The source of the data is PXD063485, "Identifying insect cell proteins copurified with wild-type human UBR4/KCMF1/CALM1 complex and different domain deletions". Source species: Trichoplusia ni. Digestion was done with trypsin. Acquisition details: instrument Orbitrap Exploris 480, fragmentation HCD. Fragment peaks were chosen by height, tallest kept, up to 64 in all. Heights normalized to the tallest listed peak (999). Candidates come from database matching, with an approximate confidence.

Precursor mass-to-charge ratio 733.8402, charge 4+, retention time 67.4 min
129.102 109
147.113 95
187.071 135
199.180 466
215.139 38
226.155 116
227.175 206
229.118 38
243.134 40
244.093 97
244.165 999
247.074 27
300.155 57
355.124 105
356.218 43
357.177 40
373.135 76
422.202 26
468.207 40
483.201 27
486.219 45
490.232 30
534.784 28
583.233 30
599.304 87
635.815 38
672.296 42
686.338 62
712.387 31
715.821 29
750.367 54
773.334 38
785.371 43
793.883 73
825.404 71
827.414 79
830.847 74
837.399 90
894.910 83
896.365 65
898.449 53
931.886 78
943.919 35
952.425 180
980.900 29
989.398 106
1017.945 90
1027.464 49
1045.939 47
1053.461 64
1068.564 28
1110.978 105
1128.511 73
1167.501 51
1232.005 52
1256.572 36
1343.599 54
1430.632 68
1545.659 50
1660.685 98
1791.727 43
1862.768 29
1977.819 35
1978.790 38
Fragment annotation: 129.102 -> y1-H2O+, 147.113 -> y1+, 187.071 -> internal EG, 199.180 -> a2+, 215.139 -> internal LE-CO, 226.155 -> y2-H2O+, 227.175 -> b2+, 229.118 -> internal ID, 243.134 -> internal LE, 244.093 -> internal EGG, 244.165 -> y2+, 247.074 -> internal MD, 300.155 -> internal LEG, 356.218 -> b3+, 357.177 -> internal LEGG, 373.135 -> internal EGGE, 483.201 -> internal HVMD, 490.232 -> y4+, 534.784 -> y9++, 599.304 -> b6+, 635.815 -> y11++, 686.338 -> y12++, 712.387 -> b7+, 750.367 -> y13++, 785.371 -> y14-NH3++, 793.883 -> y14++, 827.414 -> b8+, 837.399 -> y15++, 894.910 -> y16++, 898.449 -> b9+, 943.919 -> y17-NH3++, 952.425 -> y17++, 1017.945 -> y18++, 1045.939 -> b20-NH3++, 1053.461 -> y19++, 1068.564 -> y9+, 1110.978 -> y20++
Sequence: LLEGGEIDAMDDSSQTSDSRVHVMDPK (0.99)
Chemical formula: C119H194N34O48S2; Calculated mass: 2931.3226 Da; Precursor mass error: +3.1 ppm; Intensity explained: 73%; Bond coverage: 17 of 26; Protein: ATP-dependent helicase brm (LOC113492515, A0A7E5VBY5); Position in protein: 722-748; Species: Trichoplusia ni; Neutral mass: 2931.332 Da; Residues the ladder does not order: G4-E6, S17-D18, S19-V23, M24-D25